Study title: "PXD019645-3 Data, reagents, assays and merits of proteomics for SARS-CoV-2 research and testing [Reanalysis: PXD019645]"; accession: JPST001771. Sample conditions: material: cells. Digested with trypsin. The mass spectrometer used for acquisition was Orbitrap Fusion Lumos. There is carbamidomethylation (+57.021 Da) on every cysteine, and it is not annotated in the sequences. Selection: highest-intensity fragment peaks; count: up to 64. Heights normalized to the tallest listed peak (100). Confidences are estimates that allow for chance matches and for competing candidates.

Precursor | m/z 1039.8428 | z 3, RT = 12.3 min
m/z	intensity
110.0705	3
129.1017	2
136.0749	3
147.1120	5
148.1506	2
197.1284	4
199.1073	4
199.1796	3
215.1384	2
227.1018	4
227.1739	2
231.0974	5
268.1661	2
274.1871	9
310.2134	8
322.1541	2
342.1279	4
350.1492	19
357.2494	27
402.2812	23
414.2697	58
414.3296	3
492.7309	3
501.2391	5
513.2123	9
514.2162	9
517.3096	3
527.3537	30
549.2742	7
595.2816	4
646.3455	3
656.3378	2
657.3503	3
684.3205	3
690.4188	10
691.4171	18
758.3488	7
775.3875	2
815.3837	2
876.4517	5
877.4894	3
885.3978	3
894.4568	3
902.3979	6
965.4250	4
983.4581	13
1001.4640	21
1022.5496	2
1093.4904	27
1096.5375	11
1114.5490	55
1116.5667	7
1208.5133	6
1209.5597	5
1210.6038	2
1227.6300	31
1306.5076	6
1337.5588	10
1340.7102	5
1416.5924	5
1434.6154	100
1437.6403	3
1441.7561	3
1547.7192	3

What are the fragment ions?
y1 = 147.1120 | y3 = 402.2812 | y4 = 517.3096 | y5 = 646.3455 | y6 = 775.3875 | y7 = 876.4517 | y9 = 1093.4904 | y10 = 1208.5133 | y11 = 1337.5588 | y12 = 1434.6154 | y13 = 1547.7192 | b5 = 595.2816 | b6 = 758.3488 | b8 = 902.3979 | b9 = 1001.4640 | b9++ = 501.2391 | b10 = 1114.5490 | b11 = 1227.6300 | b12 = 1340.7102 | b13 = 1441.7561 | y1-H2O = 129.1017 | y12-H2O = 1416.5924 | b9-H2O = 983.4581 | b9-NH3++ = 492.7309 | b10-H2O = 1096.5375 | b10-NH3++ = 549.2742 | b11-NH3 = 1210.6038 | int(IT-H2O) = 197.1284 | int(PE-CO) = 199.1073 | int(LL-CO) = 199.1796 | int(IT) = 215.1384 | int(PE) = 227.1018 | int(LL) = 227.1739 | int(TE) = 231.0974 | int(PED) = 342.1279 | immonium H = 110.0705 | immonium Y = 136.0749

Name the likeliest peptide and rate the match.
EQSLHYGSVLLITELPEDGCTEEDVRK
Confidence: firm, 99%

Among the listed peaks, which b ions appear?
b5, b6, b8, b9, b10, b11, b12 and b13.